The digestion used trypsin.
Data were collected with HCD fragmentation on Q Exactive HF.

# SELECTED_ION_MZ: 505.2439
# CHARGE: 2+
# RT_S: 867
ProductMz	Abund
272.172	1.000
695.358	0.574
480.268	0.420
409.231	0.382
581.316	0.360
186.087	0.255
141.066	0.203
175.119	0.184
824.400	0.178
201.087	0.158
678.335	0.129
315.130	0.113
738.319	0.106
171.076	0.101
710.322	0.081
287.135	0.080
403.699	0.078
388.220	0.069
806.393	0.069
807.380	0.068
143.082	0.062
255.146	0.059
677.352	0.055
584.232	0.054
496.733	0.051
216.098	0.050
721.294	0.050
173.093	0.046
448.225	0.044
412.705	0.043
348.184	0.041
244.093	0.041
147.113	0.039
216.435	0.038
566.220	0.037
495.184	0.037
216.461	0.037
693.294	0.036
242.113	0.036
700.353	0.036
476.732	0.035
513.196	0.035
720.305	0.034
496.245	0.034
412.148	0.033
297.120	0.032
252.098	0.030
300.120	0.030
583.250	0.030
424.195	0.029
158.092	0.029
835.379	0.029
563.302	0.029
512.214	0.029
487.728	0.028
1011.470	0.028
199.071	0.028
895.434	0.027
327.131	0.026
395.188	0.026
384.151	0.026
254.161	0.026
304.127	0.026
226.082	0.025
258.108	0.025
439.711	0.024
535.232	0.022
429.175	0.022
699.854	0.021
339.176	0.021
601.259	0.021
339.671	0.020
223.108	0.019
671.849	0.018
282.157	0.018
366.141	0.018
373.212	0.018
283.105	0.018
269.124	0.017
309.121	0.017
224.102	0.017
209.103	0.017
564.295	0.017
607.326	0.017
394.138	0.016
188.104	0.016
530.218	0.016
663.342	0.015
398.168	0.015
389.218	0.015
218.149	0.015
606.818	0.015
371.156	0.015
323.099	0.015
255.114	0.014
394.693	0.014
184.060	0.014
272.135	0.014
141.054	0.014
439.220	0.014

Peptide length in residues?
A total of 10 residues.

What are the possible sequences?
GGAENTAHPR
Posterior probability: 0.99

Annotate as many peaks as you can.
158.092 = a3, 173.093 = TA internal, 175.119 = y1, 186.087 = b3, 188.104 = NT-CO internal, 201.087 = AE internal, 209.103 = AH internal, 216.098 = NT internal, 226.082 = EN-H2O internal, 244.093 = EN internal, 254.161 = y2-H2O, 255.146 = y2-NH3, 258.108 = GAE internal, 272.172 = y2, 282.157 = y5-H2O++, 287.135 = a4, 297.120 = b4-H2O, 315.130 = b4, 339.176 = y6-H2O++, 339.671 = y6-NH3++, 348.184 = y6++, 403.699 = y7-H2O++, 409.231 = y3, 412.148 = b5-NH3, 412.705 = y7++, 424.195 = NTAH internal, 429.175 = b5, 439.220 = y8-H2O++, 439.711 = y8-NH3++, 448.225 = y8++, 476.732 = y9++, 480.268 = y4, 496.245 = prec-H2O++, 496.733 = prec-NH3++, 512.214 = b6-H2O, 513.196 = b6-NH3, 530.218 = b6, 563.302 = y5-H2O, 564.295 = y5-NH3, 581.316 = y5, 583.250 = b7-H2O, 584.232 = b7-NH3, 601.259 = b7, 677.352 = y6-H2O, 678.335 = y6-NH3, 695.358 = y6, 710.322 = a8, 720.305 = b8-H2O, 721.294 = b8-NH3, 738.319 = b8, 806.393 = y7-H2O, 807.380 = y7-NH3, 824.400 = y7, 835.379 = b9, 895.434 = y8

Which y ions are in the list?
y1, y2, y3, y4, y5, y6, y7, y8 and y9.

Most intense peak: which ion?
The signal at m/z 272.172 corresponds to y2, namely the last 2 residues (PR), charge 1+.